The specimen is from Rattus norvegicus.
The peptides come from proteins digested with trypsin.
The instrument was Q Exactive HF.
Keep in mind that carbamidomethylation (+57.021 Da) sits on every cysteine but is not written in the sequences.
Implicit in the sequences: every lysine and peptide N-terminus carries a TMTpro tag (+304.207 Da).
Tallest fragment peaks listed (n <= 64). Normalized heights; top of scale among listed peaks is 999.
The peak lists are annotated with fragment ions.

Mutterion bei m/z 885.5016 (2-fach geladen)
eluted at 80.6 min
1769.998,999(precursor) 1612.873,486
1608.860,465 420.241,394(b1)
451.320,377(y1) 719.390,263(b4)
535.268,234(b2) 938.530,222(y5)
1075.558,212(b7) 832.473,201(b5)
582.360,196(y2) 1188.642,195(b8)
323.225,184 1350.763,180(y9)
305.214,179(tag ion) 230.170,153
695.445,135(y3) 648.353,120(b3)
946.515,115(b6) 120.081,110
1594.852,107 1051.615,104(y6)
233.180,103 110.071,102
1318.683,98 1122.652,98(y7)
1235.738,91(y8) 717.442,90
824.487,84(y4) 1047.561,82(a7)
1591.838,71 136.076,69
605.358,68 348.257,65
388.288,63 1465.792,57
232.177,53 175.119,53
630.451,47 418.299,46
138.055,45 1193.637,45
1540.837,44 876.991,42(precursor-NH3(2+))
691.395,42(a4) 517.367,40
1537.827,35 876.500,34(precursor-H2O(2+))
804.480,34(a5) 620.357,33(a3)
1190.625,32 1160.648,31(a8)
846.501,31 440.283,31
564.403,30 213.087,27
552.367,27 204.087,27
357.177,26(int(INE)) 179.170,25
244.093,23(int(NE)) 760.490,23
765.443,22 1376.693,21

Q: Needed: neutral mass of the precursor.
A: By the relation M = (m/z − 1.00728) × 2, M is 1768.989 Da.

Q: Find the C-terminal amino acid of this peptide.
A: K (lysine).

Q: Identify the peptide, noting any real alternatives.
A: N[Deamidated]DIAINELMK (confident, 99%)

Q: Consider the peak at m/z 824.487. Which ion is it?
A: The peak at m/z 824.487 is assigned to y4, which represents the last 4 residues (ELMK), charge 1+.

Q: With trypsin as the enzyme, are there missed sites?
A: No, none.

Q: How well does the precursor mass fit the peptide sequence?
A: Compared with the calculated m/z (885.5018), the error amounts to -0.2 ppm.

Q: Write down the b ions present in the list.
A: b1, b2, b3, b4, b5, b6, b7 and b8.